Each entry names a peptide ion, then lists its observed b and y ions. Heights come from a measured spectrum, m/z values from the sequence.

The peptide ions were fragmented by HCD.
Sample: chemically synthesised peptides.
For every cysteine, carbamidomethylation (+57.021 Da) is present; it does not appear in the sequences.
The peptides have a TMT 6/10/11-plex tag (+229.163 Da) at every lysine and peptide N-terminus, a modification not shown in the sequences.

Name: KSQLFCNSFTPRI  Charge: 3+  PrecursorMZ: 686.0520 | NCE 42
132.102|2 <y1>,
288.203|2 <y2>,
294.218|11 <b1 2+>,
337.734|19 <b2 2+>,
385.256|25 <y3>,
401.763|100 <b3 2+>,
458.305|43 <b4 2+>,
486.303|8 <y4>,
531.839|28 <b5 2+>,
587.428|8 <b1>,
611.855|18 <b6 2+>,
633.372|7 <y5>,
668.876|24 <b7 2+>,
674.460|4 <b2>,
712.392|15 <b8 2+>,
720.404|8 <y6>,
785.926|2 <b9 2+>,
802.519|9 <b3>,
834.447|8 <y7>,
836.450|2 <b10 2+>,
884.976|2 <b11 2+>,
915.603|5 <b4>,
994.477|10 <y8>,
1062.671|3 <b5>,
1141.546|11 <y9>,
1254.630|3 <y10>,
1469.721|3 <y12>

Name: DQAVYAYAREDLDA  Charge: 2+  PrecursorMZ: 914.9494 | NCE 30
345.197|38 <b1>,
473.256|15 <b2>,
544.293|20 <b3>,
634.335|7 <b9 2+>,
643.361|27 <b4>,
698.857|6 <b10 2+>,
756.370|61 <b11 2+>,
789.374|5 <y7>,
806.425|15 <b5>,
812.912|13 <b12 2+>,
870.426|100 <b13 2+>,
877.462|17 <b6>,
1023.474|5 <y9>,
1040.525|6 <b7>,
1186.537|6 <y10>,
1285.606|9 <y11>,
1356.643|6 <y12>,
1484.702|6 <y13>

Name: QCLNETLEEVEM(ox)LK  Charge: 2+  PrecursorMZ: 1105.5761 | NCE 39
358.229|77 <b1>,
376.276|100 <y1>,
489.360|37 <y2>,
518.259|71 <b2>,
631.344|38 <b3>,
636.395|9 <y3>,
745.386|44 <b4>,
765.438|9 <y4>,
864.506|5 <y5>,
874.429|58 <b5>,
975.477|42 <b6>,
993.549|7 <y6>,
1088.561|26 <b7>,
1217.603|24 <b8>,
1346.646|27 <b9>,
1445.714|10 <b10>,
1574.757|7 <b11>

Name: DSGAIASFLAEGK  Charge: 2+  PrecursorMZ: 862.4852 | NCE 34
345.197|56 <b1>,
376.276|25 <y1>,
432.229|21 <b2>,
433.297|100 <y2>,
489.251|19 <b3>,
560.288|70 <b4>,
562.340|41 <y3>,
633.377|46 <y4>,
673.372|61 <b5>,
744.409|44 <b6>,
746.461|28 <y5>,
831.441|30 <b7>,
893.529|20 <y6>,
978.509|19 <b8>,
980.561|31 <y7>,
1051.599|38 <y8>,
1091.593|21 <b9>,
1162.631|15 <b10>,
1164.683|14 <y9>,
1235.720|4 <y10>,
1291.673|18 <b11>,
1348.695|3 <b12>,
1379.773|12 <y12>

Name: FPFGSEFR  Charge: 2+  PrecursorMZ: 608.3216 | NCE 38
175.119|47 <y1>,
322.187|100 <y2>,
377.239|85 <b1>,
420.206|3 <y7 2+>,
451.230|2 <y3>,
474.291|3 <b2>,
538.262|1 <y4>,
595.283|6 <y5>,
621.360|5 <b3>,
678.381|6 <b4>,
742.352|5 <y6>,
765.413|8 <b5>,
839.405|50 <y7>,
894.456|17 <b6>,
1041.524|4 <b7>

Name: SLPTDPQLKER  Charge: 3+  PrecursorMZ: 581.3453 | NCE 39
175.119|6 <y1>,
317.202|11 <b1>,
430.286|14 <b2>,
500.311|100 <y6 2+>,
628.387|2 <b4>,
656.875|4 <y9 2+>,
743.414|24 <b5>,
999.615|1 <y6>

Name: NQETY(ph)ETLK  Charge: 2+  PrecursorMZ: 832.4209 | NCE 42
344.213|87 <b1>,
376.276|100 <y1>,
472.272|46 <b2>,
489.360|30 <y2>,
590.407|31 <y3>,
601.314|49 <b3>,
702.362|27 <b4>,
719.450|15 <y4>,
945.392|7 <b5>,
962.480|5 <y5>,
1074.434|8 <b6>